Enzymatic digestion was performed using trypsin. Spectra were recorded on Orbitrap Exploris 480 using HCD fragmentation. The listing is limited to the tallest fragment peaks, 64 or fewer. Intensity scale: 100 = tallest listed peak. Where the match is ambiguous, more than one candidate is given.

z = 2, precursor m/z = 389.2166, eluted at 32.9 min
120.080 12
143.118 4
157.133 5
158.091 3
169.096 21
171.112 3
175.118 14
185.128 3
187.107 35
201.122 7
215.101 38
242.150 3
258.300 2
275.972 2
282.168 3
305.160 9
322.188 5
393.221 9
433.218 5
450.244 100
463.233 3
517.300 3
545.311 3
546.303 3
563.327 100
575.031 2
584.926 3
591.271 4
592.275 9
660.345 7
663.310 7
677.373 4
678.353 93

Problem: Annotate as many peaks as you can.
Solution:
  175.118 y1 +R
  322.188 y2 +F
  393.221 y3 +A
  450.244 y4 +G
  563.327 y5 +I
  282.168 y5++
  678.353 y6 +D
  215.101 b2 +VD
  158.091 y1-NH3
  305.160 y2-NH3
  433.218 y4-NH3
  546.303 y5-NH3
  660.345 y6-H2O
  187.107 a2
  143.118 int IG-CO
  171.112 int IG
  242.150 int IGA
  120.080 immonium F

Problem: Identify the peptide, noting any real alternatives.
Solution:
1) VDIGAFR: very strong, 99%

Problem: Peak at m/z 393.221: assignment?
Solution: The peak at m/z 393.221 comes from y3, that is, the last 3 residues (AFR), charge 1+.

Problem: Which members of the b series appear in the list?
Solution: b2.

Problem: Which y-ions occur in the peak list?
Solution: y1, y2, y3, y4, y5 and y6.

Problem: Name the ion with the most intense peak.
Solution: m/z 563.327 is due to y5, that is, the last 5 residues (IGAFR), charge 1+.